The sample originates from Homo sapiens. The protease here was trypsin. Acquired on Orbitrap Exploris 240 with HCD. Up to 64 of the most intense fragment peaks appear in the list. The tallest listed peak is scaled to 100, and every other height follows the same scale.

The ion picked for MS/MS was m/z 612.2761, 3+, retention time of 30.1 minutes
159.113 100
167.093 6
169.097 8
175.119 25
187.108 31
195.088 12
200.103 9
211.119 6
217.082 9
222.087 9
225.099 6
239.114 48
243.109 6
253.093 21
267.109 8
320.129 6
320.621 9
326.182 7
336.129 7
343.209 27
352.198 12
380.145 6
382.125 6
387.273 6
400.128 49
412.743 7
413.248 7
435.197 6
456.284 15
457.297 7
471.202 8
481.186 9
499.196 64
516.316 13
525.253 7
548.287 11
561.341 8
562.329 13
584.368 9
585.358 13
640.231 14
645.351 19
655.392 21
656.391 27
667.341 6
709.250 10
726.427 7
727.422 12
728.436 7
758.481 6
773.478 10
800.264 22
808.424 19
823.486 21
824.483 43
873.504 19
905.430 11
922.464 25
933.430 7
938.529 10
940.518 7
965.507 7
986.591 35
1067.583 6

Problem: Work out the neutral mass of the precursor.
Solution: Neutral mass: 1833.806 Da; formula: (m/z − 1.00728) × 3.

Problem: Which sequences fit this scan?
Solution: HEDSNGC(cam)INYEELVR - firm, 99%

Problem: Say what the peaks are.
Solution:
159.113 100 ?
167.093 6 ?
169.097 8 ?
175.119 25 y1
187.108 31 ?
195.088 12 ?
200.103 9 ?
211.119 6 ?
217.082 9 ?
222.087 9 ?
225.099 6 ?
239.114 48 a2
243.109 6 ?
253.093 21 ?
267.109 8 b2
320.129 6 ?
320.621 9 b6^2
326.182 7 ?
336.129 7 ?
343.209 27 ?
352.198 12 ?
380.145 6 ?
382.125 6 ?
387.273 6 y3
400.128 49 ?
412.743 7 ?
413.248 7 ?
435.197 6 ?
456.284 15 ?
457.297 7 ?
471.202 8 ?
481.186 9 ?
499.196 64 ?
516.316 13 y4
525.253 7 ?
548.287 11 ?
561.341 8 ?
562.329 13 ?
584.368 9 ?
585.358 13 ?
640.231 14 b6
645.351 19 y5
655.392 21 ?
656.391 27 ?
667.341 6 ?
709.250 10 ?
726.427 7 ?
727.422 12 ?
728.436 7 ?
758.481 6 ?
773.478 10 ?
800.264 22 b7
808.424 19 y6
823.486 21 ?
824.483 43 ?
873.504 19 ?
905.430 11 y7-NH3
922.464 25 y7
933.430 7 ?
938.529 10 ?
940.518 7 ?
965.507 7 ?
986.591 35 ?
1067.583 6 ?

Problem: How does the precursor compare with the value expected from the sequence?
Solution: From the calculated m/z, 612.2723, an error of +6.1 ppm follows.

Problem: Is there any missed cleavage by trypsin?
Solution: No.

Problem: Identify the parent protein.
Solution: Isoform Smooth muscle of Myosin light polypeptide 6 (MYL6, P60660-2), residues 132 to 146.